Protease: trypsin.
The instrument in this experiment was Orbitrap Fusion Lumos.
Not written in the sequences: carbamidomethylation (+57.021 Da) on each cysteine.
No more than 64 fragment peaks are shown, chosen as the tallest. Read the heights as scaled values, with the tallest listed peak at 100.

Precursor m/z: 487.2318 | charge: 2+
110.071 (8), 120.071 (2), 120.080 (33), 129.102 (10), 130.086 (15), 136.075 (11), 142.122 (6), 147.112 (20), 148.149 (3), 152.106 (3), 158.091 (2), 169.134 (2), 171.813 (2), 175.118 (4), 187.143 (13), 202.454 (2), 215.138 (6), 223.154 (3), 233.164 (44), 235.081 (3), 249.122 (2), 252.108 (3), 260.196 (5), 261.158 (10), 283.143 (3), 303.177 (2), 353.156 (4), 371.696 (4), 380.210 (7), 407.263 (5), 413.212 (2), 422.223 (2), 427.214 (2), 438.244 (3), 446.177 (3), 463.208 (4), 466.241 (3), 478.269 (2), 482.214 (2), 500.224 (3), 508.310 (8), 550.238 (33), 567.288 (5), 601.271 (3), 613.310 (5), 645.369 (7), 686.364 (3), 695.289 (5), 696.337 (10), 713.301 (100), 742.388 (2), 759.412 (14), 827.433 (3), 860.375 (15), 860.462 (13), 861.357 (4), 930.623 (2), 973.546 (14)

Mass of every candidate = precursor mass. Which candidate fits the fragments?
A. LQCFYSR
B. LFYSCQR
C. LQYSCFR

Candidate B. Matched b and y ions stand at 2 for A, 7 for B and 3 for C.

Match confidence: 99%
Peak identities:
  175.118 y(1)
  303.177 y(2)
  463.208 y(3)
  550.238 y(4)
  713.301 y(5)
  860.375 y(6)
  261.158 b(2)
  158.091 y(1)-17
  446.177 y(3)-17
  695.289 y(5)-18
  233.164 a(2)
  120.080 immonium F
  136.075 immonium Y